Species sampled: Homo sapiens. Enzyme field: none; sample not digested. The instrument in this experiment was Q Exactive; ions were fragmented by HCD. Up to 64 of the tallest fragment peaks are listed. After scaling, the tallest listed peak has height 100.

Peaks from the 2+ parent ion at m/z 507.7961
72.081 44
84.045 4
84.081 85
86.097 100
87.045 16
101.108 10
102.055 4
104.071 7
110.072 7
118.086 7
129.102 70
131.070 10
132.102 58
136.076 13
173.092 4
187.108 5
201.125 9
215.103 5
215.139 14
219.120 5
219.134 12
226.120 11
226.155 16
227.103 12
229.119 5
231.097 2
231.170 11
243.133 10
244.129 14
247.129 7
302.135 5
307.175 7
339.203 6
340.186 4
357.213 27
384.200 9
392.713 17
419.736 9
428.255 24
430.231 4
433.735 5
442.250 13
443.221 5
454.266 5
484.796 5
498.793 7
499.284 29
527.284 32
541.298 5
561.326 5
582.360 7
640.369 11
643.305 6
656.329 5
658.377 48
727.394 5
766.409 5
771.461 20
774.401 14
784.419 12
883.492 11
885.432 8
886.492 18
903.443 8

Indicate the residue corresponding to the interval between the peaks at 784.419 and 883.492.
The spacing comes out at 99.073. That corresponds to valine (V), residue mass 99.068.

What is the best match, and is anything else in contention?
KDLPKSDVL (secure)

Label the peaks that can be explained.
132.102 y1+, 231.170 y2+, 561.326 y5+, 658.377 y6+, 771.461 y7+, 886.492 y8+, 244.129 b2+, 357.213 b3+, 454.266 b4+, 582.360 b5+, 784.419 b7+, 392.713 b7++, 883.492 b8+, 442.250 b8++, 640.369 y6-H2O+, 226.120 b2-H2O+, 227.103 b2-NH3+, 339.203 b3-H2O+, 340.186 b3-NH3+, 766.409 b7-H2O+, 384.200 b7-NH3++, 433.735 b8-NH3++, 101.108 a1+, 498.793 parent-H2O++, 499.284 parent-NH3++, 187.108 int. DV-CO, 201.125 int. DL-CO, 215.103 int. DV, 226.155 int. PK, 229.119 int. DL, 302.135 int. SDV, 430.231 int. KSDV, 527.284 int. PKSDV, 72.081 imm V, 84.081 imm K-NH3, 86.097 imm L/I

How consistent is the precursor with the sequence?
+1.9 ppm, based on a calculated m/z of 507.7951.

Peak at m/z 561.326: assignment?
m/z 561.326 = y5+; the last 5 residues (KSDVL), charge 1+.

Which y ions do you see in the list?
y1, y2, y5, y6, y7 and y8.